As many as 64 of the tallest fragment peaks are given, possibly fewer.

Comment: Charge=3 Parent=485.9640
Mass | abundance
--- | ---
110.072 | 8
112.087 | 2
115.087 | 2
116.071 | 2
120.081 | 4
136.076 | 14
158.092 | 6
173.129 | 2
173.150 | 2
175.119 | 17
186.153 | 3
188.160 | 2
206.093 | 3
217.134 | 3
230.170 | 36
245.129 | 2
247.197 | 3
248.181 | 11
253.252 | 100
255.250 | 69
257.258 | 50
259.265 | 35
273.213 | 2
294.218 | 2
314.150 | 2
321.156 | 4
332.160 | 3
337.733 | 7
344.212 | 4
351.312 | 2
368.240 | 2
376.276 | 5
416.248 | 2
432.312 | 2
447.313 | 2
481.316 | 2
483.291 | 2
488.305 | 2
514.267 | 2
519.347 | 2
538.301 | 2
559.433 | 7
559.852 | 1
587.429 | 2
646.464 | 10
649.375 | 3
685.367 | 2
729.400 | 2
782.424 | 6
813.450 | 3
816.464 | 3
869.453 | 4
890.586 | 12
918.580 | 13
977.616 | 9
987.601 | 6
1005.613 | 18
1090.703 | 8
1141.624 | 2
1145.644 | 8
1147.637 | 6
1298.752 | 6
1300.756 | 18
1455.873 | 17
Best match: (tmt)-K(tmt)SPFSLYR
Reliability: very high, 99%
Modified residues: a TMT 6/10/11-plex tag on the N-terminus and a TMT 6/10/11-plex tag on K1 | Mass error: +3.5 ppm | Precursor neutral mass: 1454.870 Da
What each peak is: 230.170 tag ion | 1005.613 b5 | 175.119 y1 | 1455.873 parent | 136.076 imm(Y) | 918.580 b4 | 890.586 a4 | 646.464 a2 | 977.616 a5 | 559.433 a1 | 337.733 b2²⁺ | 987.601 b5-H2O | 782.424 y6 | 158.092 y1-NH3 | 321.156 y2-NH3 | 120.081 imm(F) | 869.453 y7 | 332.160 internal SPF | 112.087 imm(R-NH3) | 587.429 b1 | 538.301 y4 | 294.218 b1²⁺ | 314.150 internal SPF-H2O | 685.367 y5 | 559.852 b6²⁺

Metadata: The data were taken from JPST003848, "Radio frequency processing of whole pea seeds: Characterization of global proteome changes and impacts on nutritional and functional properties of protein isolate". The biological material was derived from Lathyrus oleraceus subsp. oleraceus. Recorded for this sample: material: seed protein isolate. Digestion was done with trypsin. Spectra were acquired on Q Exactive.